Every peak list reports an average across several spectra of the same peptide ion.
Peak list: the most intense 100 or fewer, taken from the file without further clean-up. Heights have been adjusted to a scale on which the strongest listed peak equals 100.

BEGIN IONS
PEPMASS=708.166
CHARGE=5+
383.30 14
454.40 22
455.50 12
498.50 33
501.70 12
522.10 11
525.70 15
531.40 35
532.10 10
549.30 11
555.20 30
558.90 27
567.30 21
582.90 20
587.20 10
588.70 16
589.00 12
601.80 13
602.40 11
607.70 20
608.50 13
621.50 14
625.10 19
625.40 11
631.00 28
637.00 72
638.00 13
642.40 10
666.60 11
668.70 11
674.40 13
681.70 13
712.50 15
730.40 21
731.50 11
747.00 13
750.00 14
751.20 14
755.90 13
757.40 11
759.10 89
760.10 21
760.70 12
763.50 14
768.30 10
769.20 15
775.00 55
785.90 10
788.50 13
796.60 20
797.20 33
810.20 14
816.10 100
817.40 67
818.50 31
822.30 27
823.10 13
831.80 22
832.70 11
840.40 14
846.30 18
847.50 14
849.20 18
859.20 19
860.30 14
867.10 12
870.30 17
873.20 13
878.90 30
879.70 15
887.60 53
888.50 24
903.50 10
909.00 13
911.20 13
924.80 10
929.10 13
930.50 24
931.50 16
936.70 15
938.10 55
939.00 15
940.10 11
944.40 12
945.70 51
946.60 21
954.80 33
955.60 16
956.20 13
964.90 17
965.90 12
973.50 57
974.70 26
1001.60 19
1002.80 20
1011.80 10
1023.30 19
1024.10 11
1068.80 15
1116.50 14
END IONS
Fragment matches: 383.30 y3+ | 567.30 y5+ | 637.00 y12++ or b17+++ | 730.40 y6+ | 731.50 y6+ isotope | 759.10 y14++ | 775.00 b21+++ | 817.40 y7+ | 818.50 y7+ isotope | 859.20 y16++ | 887.60 y17++ | 903.50 b7+ | 911.20 b16++ | 930.50 y8+ | 931.50 y8+ isotope | 938.10 y18++ | 945.70 b17-H2O++ | 954.80 b17++ | 973.50 y19++ | 1001.60 y9+ | 1068.80 b19++ | 1116.50 y10+
First choice: NHSHLWKPLLHEVATGSLDEGVDALSYLAHAR
P(correct): 0.99
Close rivals: none found
Intensity explained: 36%; Backbone bonds with an ion: 16 of 31; Taxon: Escherichia coli; Order not fixed by the main ion series: N1-K7, P8-V13, E20-G21, L28-A29, H30-R32

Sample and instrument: Material from Escherichia coli was analysed. Fragment ions were generated by CID. Fragment tolerance: 0.5 m/z.